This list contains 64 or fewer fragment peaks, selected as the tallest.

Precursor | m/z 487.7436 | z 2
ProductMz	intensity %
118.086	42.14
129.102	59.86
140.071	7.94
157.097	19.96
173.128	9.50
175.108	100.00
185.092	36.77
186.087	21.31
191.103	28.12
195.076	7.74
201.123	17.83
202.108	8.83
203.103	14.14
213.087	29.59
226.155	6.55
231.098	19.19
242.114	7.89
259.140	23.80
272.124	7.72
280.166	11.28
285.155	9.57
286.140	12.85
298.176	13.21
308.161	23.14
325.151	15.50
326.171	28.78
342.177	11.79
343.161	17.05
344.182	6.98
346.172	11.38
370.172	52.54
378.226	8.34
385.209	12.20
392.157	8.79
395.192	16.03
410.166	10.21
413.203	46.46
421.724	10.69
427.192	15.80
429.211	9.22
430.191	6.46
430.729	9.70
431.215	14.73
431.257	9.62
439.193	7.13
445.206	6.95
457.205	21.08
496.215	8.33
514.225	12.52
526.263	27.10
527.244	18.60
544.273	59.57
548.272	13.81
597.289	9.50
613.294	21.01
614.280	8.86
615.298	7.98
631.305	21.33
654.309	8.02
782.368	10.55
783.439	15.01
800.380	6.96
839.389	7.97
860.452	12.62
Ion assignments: 118.09 is y1; 157.10 is y2-H2O; 173.13 is internal IS-CO; 175.11 is y2; 185.09 is internal SP; 186.09 is internal GQ; 201.12 is internal IS; 203.10 is a2; 213.09 is b2-H2O; 231.10 is b2; 242.11 is internal PSG; 272.12 is internal SPS; 280.17 is internal ISP-H2O; 285.16 is y3-H2O; 286.14 is y3-NH3; 298.18 is internal ISP; 326.17 is b3-H2O; 342.18 is y4-H2O; 343.16 is y4-NH3; 344.18 is b3; 370.17 is internal PSGQ; 385.21 is internal ISPS; 413.20 is b4-H2O; 427.19 is internal PSGQG; 429.21 is y5-H2O; 430.19 is y5-NH3; 431.22 is b4; 526.26 is y6-H2O; 527.24 is y6-NH3; 544.27 is y6; 597.29 is b6-H2O; 613.29 is y7-H2O; 614.28 is y7-NH3; 615.30 is b6; 631.31 is y7; 654.31 is b7-H2O; 782.37 is b8-H2O; 800.38 is b8; 839.39 is b9-H2O
Candidate: ETISPSGQGV
Match probability: 99%
Alternatives: n/a
Modifications: none; Calculated monoisotopic mass: 973.4716 Da; Precursor mass error: +1.0 ppm; Explained intensity: 69%; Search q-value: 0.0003; Organism: Homo sapiens; Precursor neutral mass: 973.473 Da

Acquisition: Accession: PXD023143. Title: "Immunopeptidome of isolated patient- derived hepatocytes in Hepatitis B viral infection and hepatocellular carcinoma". Species: Homo sapiens. Sample conditions: extract: HLA-I bound peptides (immunoprecipitation). The workflow contained no protease digestion step. Instrument used: Orbitrap Fusion Lumos. Fragmentation used: HCD.